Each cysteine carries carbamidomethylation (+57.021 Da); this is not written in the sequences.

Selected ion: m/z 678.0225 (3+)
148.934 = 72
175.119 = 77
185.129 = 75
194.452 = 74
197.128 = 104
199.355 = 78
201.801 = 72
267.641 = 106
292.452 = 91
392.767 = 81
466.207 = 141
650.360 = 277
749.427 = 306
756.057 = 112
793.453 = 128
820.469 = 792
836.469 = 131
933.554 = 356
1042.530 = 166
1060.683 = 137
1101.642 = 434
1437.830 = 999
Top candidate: ITDDLMNQPAIAVTQFVR, highly likely
Modifications: none; Formula: C89H146N24O28S; Share of listed intensity explained: 50%; Bonds covered: 6 of 17; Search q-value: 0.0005; Neutral mass: 2031.046 Da
Fragment assignments: y1 175.119 | internal AI 185.129 | b2-H2O 197.128 | y5 650.360 | y6 749.427 | y7 820.469 | y8 933.554 | y10 1101.642

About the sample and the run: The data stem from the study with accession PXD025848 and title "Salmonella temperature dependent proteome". The sample material stems from Salmonella enterica subsp. enterica serovar Typhimurium str. 14028S. Recorded for this sample: strain: 14028s (NCTC 12023); genotype: wild type; material: whole cell lysate; treatment: growth temperature 20 °C; medium: LB medium. Cleaved with trypsin. Acquisition instrument: Q Exactive.